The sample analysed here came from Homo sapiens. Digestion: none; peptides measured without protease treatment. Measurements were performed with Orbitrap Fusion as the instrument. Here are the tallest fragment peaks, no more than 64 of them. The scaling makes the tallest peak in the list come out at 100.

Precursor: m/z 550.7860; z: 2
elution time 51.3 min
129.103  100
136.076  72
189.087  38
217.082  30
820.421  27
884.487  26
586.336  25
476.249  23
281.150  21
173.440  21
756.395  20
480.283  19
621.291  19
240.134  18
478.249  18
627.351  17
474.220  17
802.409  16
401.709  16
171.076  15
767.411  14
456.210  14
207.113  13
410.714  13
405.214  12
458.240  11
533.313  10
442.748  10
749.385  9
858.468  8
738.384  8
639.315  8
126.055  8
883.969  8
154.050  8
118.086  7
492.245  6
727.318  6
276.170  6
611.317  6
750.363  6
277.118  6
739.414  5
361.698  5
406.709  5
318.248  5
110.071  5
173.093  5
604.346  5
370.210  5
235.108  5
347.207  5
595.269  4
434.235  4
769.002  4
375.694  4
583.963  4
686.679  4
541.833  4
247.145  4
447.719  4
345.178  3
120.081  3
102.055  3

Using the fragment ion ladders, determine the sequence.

Charge 2+ and m/z 550.7860 put the neutral mass of the precursor at 1099.557 Da.

Stepping through the y ions from the C-terminus, beginning from water plus a proton (19.018):
y1 118.086: +99.068 = V
y2 281.150: +163.064 = Y
y4 480.283: +199.133 = maybe A + K; order not shown
y5 627.351: +147.068 = F
y6 756.395: +129.044 = E
y7 884.487: +128.092 = K
Beyond the last y ion, up to the whole peptide (MH+): 216.08 = maybe C + L/I, or D + T, or E + S; order not shown

Starting from a proton (1.007), the b series reads from the N-terminus:
b2 217.082: +216.075 = maybe C + L/I, or D + T, or E + S; order not shown
b3 345.178: +128.096 = K
b4 474.220: +129.042 = E
b5 621.291: +147.071 = F
b6 749.385: +128.094 = K
b7 820.421: +71.036 = A
From the final b ion to the full peptide (MH+, water subtracted): 262.13 = maybe V + Y; order not shown

The steps fix (216.075 Da)KEFKAYV, where a mass stands for residues that they leave open.

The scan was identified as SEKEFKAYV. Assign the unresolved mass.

216.075: SE, 216.075 by calculation
Total: 1099.555 Da calculated, 1099.557 Da from the precursor.

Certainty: very strong
Annotated peaks:
102.055: Imm-E
118.086: y1+
120.081: Imm-F
136.076: Imm-Y
189.087: a2+
207.113: internal AY-CO
217.082: b2+
235.108: internal AY
276.170: internal FK
277.118: internal EF
281.150: y2+
345.178: b3+
347.207: internal FKA
401.709: b7-H2O++
405.214: internal KEF
410.714: b7++
434.235: y7-NH3++
442.748: y7++
456.210: b4-H2O+
474.220: b4+
476.249: internal EFKA
480.283: y4+
492.245: b8++
533.313: internal KEFK
621.291: b5+
627.351: y5+
738.384: y6-H2O+
749.385: b6+
756.395: y6+
802.409: b7-H2O+
820.421: b7+
884.487: y7+